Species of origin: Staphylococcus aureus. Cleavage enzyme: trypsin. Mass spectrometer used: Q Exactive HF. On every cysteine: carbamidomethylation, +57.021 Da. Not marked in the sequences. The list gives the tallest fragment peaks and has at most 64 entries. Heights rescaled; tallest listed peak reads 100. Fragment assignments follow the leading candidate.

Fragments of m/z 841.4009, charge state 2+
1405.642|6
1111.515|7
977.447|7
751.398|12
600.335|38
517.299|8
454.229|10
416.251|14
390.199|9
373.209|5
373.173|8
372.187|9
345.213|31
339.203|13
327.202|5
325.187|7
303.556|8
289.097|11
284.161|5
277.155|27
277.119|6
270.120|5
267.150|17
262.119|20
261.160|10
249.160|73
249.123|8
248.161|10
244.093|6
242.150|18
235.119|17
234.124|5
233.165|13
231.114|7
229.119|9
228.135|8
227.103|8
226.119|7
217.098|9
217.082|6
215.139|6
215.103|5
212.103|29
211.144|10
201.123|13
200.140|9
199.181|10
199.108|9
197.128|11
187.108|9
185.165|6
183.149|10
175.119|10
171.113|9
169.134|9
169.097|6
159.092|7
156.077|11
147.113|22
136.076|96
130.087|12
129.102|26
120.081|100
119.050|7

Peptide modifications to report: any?
Nope.

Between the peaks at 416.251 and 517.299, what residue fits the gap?
gap=101.048; residue=threonine (T); residue mass=101.048

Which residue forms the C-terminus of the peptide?
K, lysine.

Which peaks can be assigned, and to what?
147.113 (y(1) +K) | 248.161 (y(2) +T) | 345.213 (y(3) +P) | 416.251 (y(4) +A) | 517.299 (y(5) +T) | 751.398 (y(7) +SF) | 1111.515 (y(10) +DNM) | 1405.642 (y(12) +FF) | 277.155 (b(2) +YI) | 129.102 (y(1)-H2O) | 130.087 (y(1)-NH3) | 327.202 (y(3)-H2O) | 249.160 (a(2)) | 169.097 (AP internal) | 171.113 (PT-CO internal) | 199.108 (PT internal) | 231.114 (FT-H2O internal) | 233.165 (IF-CO internal) | 249.123 (FT internal) | 261.160 (IF internal) | 120.081 (imm. F) | 136.076 (imm. Y)

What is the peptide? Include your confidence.
YIFFDNMSFTAPTK, probability 99%

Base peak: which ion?
m/z 120.081 represents imm. F, namely the immonium ion of phenylalanine.

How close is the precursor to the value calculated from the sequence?
Calculated m/z 841.4002 implies an error of +0.9 ppm.

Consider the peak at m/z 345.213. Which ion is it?
Peak at m/z 345.213, assigned y(3): the last 3 residues (PTK), charge 1+.

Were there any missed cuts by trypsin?
Count: 0.